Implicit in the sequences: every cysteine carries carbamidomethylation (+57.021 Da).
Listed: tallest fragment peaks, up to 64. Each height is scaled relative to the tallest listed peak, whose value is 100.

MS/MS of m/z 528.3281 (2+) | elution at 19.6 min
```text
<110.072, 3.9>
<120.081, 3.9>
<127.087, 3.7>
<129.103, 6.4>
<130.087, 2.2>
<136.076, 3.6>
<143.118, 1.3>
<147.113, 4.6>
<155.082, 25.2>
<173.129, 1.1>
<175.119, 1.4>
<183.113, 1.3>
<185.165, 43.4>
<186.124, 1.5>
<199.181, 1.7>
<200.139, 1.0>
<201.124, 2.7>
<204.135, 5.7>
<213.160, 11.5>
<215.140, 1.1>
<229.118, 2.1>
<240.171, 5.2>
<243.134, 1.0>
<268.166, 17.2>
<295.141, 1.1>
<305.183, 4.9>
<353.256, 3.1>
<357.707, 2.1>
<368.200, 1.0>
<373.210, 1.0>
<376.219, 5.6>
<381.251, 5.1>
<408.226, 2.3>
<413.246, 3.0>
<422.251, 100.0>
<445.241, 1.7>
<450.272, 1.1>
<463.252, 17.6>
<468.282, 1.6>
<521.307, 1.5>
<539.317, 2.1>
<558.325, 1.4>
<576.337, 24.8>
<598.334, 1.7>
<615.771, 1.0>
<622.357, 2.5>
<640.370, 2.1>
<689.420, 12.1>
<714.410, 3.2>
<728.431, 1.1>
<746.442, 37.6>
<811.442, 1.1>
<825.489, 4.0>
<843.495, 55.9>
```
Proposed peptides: {"VIPGILSATGK": "99%"}
PTMs: none | Molecular formula: C48H86N12O14 | Theoretical neutral mass: 1054.6386 Da | Precursor error: +2.8 ppm | Bond coverage: 9 of 10 | Source protein: Citrate synthase (PF3D7_1022500, Q8I6U7) | Precursor neutral mass: 1054.642 Da | Residues the ladder does not order: V1-I2
What each peak is: y9 2+ = 422.251, y9 = 843.495, a2 = 185.165, y8 = 746.442, int(PG) = 155.082, y6 = 576.337, y5 = 463.252, int(IPG) = 268.166, y7 = 689.420, b2 = 213.160, y1-H2O = 129.103, y2 = 204.135, y4 = 376.219, int(IPGI) = 381.251, y3 = 305.183, y1 = 147.113, y9-H2O = 825.489, int(PG-CO) = 127.087, y9-H2O 2+ = 413.246, int(LS) = 201.124, y1-NH3 = 130.087, int(PGILSA) = 539.317, y5-H2O = 445.241, int(PGILS) = 468.282, y2-H2O = 186.124, y6-H2O = 558.325, int(LS-H2O) = 183.113, y8-H2O = 728.431, int(LS-CO) = 173.129, int(LSAT) = 373.210

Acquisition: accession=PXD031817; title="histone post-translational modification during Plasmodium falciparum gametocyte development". organism=Plasmodium falciparum 3D7. The sample: strain: 3D7; material: gametocytes; extract: acid-extracted histones, in-gel digest. enzyme=trypsin. Data acquired on Q Exactive Plus.